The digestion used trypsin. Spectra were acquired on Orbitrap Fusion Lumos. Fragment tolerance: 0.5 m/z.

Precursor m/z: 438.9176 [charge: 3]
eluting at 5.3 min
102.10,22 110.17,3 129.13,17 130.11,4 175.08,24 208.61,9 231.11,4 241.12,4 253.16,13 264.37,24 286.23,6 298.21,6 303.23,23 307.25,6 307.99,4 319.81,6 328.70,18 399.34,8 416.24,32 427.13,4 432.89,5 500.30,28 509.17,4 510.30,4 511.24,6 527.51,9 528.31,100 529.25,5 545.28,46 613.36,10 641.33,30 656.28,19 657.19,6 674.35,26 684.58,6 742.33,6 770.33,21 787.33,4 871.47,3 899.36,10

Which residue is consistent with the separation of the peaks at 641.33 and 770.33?
The residue matching the gap of 129.00 is glutamate (E), residue mass 129.04.

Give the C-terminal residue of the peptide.
Arginine, symbol R.

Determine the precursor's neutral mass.
1313.731 Da, the result of (m/z minus 1.00728) times 3.

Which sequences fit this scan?
LREEIEELKR
Chance of being right: 0.90
Next best: none

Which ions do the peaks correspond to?
528.31: b4; 545.28: y4; 416.24: y3; 641.33: b5; 500.30: a4; 674.35: y5; 175.08: y1; 303.23: y2; 770.33: b6; 328.70: y5-18(2+); 253.16: b2-17; 613.36: a5; 899.36: b7; 208.61: y3(2+); 399.34: b3 or y3-17; 286.23: y2-17; 511.24: b4-17; 432.89: precursor-18(3+); 529.25: b4 iso1; 510.30: b4-18; 787.33: y6

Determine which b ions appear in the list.
b4, b5, b6 and b7.

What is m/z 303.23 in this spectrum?
Ion: y2. m/z: 303.23. Corresponds to the last 2 residues (KR), charge 1+.

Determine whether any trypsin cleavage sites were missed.
The sequence shows 2: after R2 and K9.

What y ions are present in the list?
y1, y2, y3, y4, y5 and y6.